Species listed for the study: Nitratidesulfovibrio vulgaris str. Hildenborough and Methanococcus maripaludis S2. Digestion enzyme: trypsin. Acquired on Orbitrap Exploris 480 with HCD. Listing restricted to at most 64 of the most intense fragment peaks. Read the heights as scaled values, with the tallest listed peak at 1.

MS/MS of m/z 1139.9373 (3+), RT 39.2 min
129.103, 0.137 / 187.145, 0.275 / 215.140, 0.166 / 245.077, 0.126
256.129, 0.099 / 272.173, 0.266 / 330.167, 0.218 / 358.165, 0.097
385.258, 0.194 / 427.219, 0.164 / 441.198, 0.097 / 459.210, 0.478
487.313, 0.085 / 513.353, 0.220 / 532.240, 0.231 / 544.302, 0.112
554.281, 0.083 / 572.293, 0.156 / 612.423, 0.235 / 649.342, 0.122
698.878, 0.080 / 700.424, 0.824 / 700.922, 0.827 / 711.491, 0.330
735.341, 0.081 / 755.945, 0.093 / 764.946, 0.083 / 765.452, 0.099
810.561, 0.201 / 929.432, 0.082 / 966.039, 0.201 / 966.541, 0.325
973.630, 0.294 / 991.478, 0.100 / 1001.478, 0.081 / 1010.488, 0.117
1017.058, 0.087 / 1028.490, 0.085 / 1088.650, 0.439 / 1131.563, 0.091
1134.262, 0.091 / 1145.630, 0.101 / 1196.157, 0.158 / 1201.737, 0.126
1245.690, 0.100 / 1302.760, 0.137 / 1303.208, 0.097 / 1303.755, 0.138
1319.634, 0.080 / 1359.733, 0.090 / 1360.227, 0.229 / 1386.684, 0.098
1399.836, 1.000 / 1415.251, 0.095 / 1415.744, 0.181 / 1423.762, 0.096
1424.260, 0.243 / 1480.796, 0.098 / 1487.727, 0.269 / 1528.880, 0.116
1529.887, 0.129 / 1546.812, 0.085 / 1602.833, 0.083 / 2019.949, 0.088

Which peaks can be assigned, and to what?
187.145 -> a2, 215.140 -> b2, 245.077 -> int. DE, 256.129 -> int. PAS, 272.173 -> y2, 330.167 -> b3, 358.165 -> int. LDE, 385.258 -> y3, 427.219 -> int. PTID, 441.198 -> b4-H2O, 459.210 -> b4, 487.313 -> y8^2, 513.353 -> y4, 532.240 -> int. PASFE, 544.302 -> a5, 554.281 -> b5-H2O, 572.293 -> b5, 612.423 -> y5, 700.424 -> y12^2, 700.922 -> y12^2+i, 711.491 -> y6, 755.945 -> y13-H2O^2, 764.946 -> y13^2, 765.452 -> y13^2+i, 810.561 -> y7, 929.432 -> b8, 966.039 -> y17^2, 966.541 -> y17^2+i, 973.630 -> y8, 1001.478 -> b18-NH3^2, 1010.488 -> b9-H2O, 1028.490 -> b9, 1088.650 -> y9, 1134.262 -> prec-NH3^3, 1201.737 -> y10, 1359.733 -> y24^2, 1360.227 -> y24^2+i, 1386.684 -> b12, 1399.836 -> y12, 1415.251 -> y25-NH3^2, 1415.744 -> y25-NH3^2+i, 1423.762 -> y25^2, 1424.260 -> y25^2+i, 1487.727 -> b13, 1528.880 -> y13, 1529.887 -> y13+i

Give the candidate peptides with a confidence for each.
TLDEIQNDVTKETPASFEPTIDYVVVKIPR (secure, 99%)